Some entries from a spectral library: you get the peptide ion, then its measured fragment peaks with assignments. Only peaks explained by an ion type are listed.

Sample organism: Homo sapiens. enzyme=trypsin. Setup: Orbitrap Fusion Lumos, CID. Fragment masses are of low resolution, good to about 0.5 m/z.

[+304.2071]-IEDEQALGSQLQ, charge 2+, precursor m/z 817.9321
260.1:13 "y2",388.2:7 "y3",475.1:7 "y4",532.2:39 "y5",645.2:34 "y6",
698.3:6 "y7-H2O",716.4:14 "y7",791.3:11 "b4",808.8:58 "prec-H2O^2",919.3:21 "b5",
990.4:37 "b6",1103.6:100 "b7",1160.4:16 "b8",1247.7:21 "b9",1375.8:42 "b10",
1488.7:15 "b11"
Match confidence: near certain

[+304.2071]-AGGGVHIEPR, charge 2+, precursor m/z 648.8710
255.1:8 "y2-NH3",272.1:83 "y2",376.3:25 "b1",392.1:19 "b6^2",433.2:5 "b2",
513.1:21 "b8^2",547.1:8 "b4",639.9:64 "prec-H2O^2",755.4:4 "a6",783.4:23 "b6",
807.4:6 "y7",864.4:5 "y8",896.5:5 "b7",921.3:30 "y9",1025.5:100 "b8"
Match confidence: near certain

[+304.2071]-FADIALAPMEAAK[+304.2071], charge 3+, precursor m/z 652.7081
451.3:87 "y1",452.3:10 "y1 13C",466.7:8 "y6-H2O^2",468.2:32 "b6^2",475.8:100 "y6^2",
503.7:44 "b7^2",511.2:17 "y7^2",522.3:58 "y2",552.1:9 "b8^2",593.2:26 "y3",
682.3:21 "b10^2",704.4:4 "y4-H2O",717.8:94 "b11^2 or y11^2",722.3:5 "y4",753.2:88 "b12^2 or y12^2",
822.3:11 "b5",935.4:19 "b6",936.5:3 "b6 13C",950.6:33 "y6",1006.5:87 "b7",
1007.4:16 "b7 13C",1021.5:4 "y7"
Match confidence: near certain

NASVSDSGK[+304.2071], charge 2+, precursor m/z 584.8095
186.0:8 "b2",255.1:28 "b3-H2O",273.0:4 "b3",354.2:43 "b4-H2O",372.2:11 "b4",
399.3:6 "y5^2",441.2:8 "b5-H2O",451.2:26 "y1",459.2:9 "b5",483.4:9 "y7-H2O^2",
492.3:32 "y7^2",508.3:64 "y2",527.8:5 "y8^2",556.2:6 "b6-H2O",574.1:16 "b6",
575.9:84 "prec-H2O^2",595.3:37 "y3",643.1:15 "b7-H2O",661.1:21 "b7",700.2:4 "b8-H2O",
710.3:27 "y4",718.1:7 "b8",779.3:6 "y5-H2O",797.2:100 "y5",798.3:7 "y5 13C",
896.4:21 "y6",983.5:6 "y7"
Match confidence: near certain